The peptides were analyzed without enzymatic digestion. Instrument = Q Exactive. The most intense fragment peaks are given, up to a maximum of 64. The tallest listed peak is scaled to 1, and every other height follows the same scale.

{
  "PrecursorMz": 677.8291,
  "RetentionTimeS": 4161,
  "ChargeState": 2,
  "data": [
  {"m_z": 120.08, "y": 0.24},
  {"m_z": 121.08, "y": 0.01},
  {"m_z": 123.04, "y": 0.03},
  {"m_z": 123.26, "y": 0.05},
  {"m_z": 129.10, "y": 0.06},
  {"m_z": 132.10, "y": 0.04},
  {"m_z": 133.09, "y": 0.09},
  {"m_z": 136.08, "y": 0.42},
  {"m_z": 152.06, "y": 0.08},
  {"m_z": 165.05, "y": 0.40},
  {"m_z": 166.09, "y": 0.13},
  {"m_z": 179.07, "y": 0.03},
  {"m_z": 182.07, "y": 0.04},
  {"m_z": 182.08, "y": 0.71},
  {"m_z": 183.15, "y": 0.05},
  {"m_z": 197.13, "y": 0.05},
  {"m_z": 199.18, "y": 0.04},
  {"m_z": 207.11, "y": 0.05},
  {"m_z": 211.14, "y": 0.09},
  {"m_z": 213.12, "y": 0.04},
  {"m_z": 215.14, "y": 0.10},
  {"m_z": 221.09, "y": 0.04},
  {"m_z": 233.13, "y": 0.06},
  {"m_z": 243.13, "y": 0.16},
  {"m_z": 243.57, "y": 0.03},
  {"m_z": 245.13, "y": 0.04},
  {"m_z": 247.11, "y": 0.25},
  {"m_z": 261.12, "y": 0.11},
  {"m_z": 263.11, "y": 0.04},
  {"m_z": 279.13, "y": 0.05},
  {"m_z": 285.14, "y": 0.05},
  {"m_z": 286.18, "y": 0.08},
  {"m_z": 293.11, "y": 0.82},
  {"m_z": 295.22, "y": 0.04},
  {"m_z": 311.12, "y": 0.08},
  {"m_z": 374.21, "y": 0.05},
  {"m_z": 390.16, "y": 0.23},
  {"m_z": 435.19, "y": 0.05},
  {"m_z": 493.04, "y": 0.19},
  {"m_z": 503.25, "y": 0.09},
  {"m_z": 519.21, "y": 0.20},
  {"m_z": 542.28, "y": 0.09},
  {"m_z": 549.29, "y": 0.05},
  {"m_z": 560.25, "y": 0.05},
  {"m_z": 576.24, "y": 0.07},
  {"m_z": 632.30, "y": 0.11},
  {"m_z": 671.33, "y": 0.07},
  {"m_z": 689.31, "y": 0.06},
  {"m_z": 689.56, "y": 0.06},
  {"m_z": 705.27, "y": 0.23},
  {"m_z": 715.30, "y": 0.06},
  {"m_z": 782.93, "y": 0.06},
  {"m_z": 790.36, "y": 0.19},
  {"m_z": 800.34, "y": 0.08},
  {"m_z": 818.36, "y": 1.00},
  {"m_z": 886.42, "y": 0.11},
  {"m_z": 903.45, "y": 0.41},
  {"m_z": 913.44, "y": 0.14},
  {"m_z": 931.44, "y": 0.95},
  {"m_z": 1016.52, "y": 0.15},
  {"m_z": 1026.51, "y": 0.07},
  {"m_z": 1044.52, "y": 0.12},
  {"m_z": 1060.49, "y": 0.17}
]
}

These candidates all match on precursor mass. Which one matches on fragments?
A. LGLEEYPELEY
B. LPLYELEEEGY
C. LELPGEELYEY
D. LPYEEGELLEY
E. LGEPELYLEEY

(D)

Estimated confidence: 0.99
Labelled peaks: {"b7": 818.36, "b8": 931.44, "y2-H2O": 293.11, "y1": 182.08, "Imm-Y": 136.08, "a8": 903.45, "int(PYEEGE)": 705.27, "int(PYE)": 390.16, "int(PYEE)": 519.21, "a7": 790.36, "int(EL)": 243.13, "a9": 1016.52, "b8-H2O": 913.44, "b9": 1044.52, "int(PY)": 261.12, "b5": 632.30, "int(EL-CO)": 215.14, "b4": 503.25, "b2": 211.14, "y2": 311.12, "b7-H2O": 800.34, "b9-H2O": 1026.51, "int(PY-CO)": 233.13, "b6": 689.31, "a2": 183.15, "b3": 374.21}